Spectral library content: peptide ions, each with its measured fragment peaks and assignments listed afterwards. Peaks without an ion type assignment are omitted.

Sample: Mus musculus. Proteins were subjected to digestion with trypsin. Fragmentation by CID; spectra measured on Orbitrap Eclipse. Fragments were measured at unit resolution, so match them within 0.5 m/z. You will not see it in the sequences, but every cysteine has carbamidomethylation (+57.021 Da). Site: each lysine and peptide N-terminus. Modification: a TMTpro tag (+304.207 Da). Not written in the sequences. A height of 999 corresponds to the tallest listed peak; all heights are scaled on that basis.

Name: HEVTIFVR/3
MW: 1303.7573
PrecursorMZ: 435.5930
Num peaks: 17
221.55 150 b1++
286.16 795 b2++
335.75 754 b3++
367.90 30 y6++
377.34 391 b4-H2O++
386.30 308 b4++
421.32 435 y3
422.35 33 y3 isotope
429.68 269 parent-H2O+++
442.40 205 b1
534.44 270 y4
535.51 25 y4 isotope
571.53 237 b2
635.53 999 y5
670.49 42 b3
734.70 230 y6
863.51 39 y7
Reliability: near certain

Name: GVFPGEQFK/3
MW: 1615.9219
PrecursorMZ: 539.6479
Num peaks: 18
299.83 52 y2++
363.79 213 y3++
428.29 33 y4++
446.37 288 b6++
451.49 999 y1
452.66 38 y1 isotope
461.46 53 b2
505.45 656 y6++
510.41 679 b7++
583.81 940 b8++
598.54 643 y2
608.53 844 b3
726.54 149 y3
762.52 58 b5
891.50 176 b6
892.65 26 b6 isotope
1019.58 52 b7
1020.49 22 b7 isotope
Reliability: near certain

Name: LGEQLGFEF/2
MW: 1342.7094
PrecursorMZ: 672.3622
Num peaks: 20
277.08 373 y2-H2O
295.13 215 y2
418.28 30 b1
442.45 61 y3
447.37 77 a2
475.40 56 b2
499.37 74 y4
604.47 72 b3
612.46 162 y5
663.29 139 parent-H2O++
732.56 339 b4
740.38 75 y6
845.52 471 b5
869.55 43 y7
870.43 24 y7 isotope
902.58 551 b6
926.56 34 y8
1049.68 999 b7
1050.74 26 b7 isotope
1178.68 60 b8
Reliability: near certain

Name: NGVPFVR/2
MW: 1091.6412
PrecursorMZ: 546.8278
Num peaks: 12
175.15 143 y1
419.35 152 b1
476.23 200 b2
501.36 338 y4-NH3
518.39 231 y4
537.90 457 parent-H2O++
575.49 999 b3
674.50 154 y6
675.34 73 y6 isotope
819.48 252 b5
918.63 597 b6
919.71 58 b6 isotope
Reliability: very likely

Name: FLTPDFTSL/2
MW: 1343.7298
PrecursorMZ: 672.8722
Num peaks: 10
219.21 236 y2
565.46 511 b2
582.41 217 y5
661.30 255 y6-H2O
663.92 999 parent-H2O++
666.43 382 b3
780.45 216 y7
878.54 266 b5
1025.59 986 b6
1126.69 879 b7
Reliability: near certain